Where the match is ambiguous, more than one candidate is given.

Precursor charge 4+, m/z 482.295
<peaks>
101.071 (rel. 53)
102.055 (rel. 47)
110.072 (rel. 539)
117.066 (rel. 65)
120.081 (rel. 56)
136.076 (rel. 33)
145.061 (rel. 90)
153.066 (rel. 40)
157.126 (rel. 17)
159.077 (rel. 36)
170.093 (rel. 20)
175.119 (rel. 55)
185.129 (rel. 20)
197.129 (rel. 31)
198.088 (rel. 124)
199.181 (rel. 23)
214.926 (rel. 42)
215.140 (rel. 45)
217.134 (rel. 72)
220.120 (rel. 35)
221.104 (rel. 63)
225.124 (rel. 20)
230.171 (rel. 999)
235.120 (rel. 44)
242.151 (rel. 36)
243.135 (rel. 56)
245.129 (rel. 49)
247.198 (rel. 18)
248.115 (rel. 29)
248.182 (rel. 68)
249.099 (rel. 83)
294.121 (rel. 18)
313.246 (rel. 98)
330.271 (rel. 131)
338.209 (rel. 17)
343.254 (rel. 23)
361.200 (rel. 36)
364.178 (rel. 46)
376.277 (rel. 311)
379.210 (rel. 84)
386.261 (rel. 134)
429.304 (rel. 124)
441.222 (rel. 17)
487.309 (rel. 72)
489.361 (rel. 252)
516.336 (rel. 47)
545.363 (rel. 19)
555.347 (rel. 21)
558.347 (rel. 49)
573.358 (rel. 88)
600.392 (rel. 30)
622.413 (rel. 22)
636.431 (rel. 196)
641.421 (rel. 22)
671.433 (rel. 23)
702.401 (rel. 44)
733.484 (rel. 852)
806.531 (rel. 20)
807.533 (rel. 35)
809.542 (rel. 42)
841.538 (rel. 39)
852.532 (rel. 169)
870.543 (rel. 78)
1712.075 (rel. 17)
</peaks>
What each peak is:
376.277  y1 +K[TMT6plex]
489.361  y2 +L
636.431  y3 +F
733.484  y4 +P
870.543  y5 +H
145.061  b2 +GS
573.358  b4 +AK[TMT6plex]
702.401  b5 +E
198.088  b3-H2O
555.347  b4-H2O
117.066  a2
545.363  a4
159.077  SA internal
215.140  EL-CO internal
217.134  PF-CO internal
225.124  EL-H2O internal
235.120  HP internal
242.151  LQ internal
243.135  EL internal
245.129  PF internal
379.210  LQH internal
429.304  AK[TMT6plex] internal
487.309  K[TMT6plex]E internal
516.336  SAK[TMT6plex] internal
558.347  AK[TMT6plex]E internal
600.392  K[TMT6plex]EL internal
671.433  AK[TMT6plex]EL internal
101.071  immonium Q
102.055  immonium E
110.072  immonium H
120.081  immonium F
230.171  tag ion
Sequence: GSAK[TMT6plex]ELLQHPFLK[TMT6plex]
Estimated confidence: 99%
Modifications: a TMT 6/10/11-plex tag on K4 and a TMT 6/10/11-plex tag on K13; Formula: C84[13C]8H150N20[15N]2O22; Explained intensity: 76%; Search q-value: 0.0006; Measured neutral mass: 1925.151 Da; Order not shown by the fragments: G1-S2, A3-K4, L6-Q8

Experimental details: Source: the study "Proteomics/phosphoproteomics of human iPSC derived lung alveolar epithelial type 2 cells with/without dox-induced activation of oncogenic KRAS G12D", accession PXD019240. The material is from Homo sapiens. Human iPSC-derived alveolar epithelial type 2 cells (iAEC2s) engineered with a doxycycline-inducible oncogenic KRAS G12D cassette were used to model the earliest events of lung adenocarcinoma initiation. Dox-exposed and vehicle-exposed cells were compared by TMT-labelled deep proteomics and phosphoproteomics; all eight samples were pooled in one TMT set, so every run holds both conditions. The sample: strain: iPSC line with NKX2-1 GFP and SFTPC tdTomato reporters; material: iPSC-derived alveolar epithelial type 2 cells; genotype: doxycycline-inducible KRAS G12D in AAVS1; extract: whole proteome; tmt mix: doxycycline vs vehicle. Proteins were proteolysed with trypsin. Acquisition instrument: Q Exactive HF-X. Fragments with a clear isotope pattern were recalculated as singly charged ions.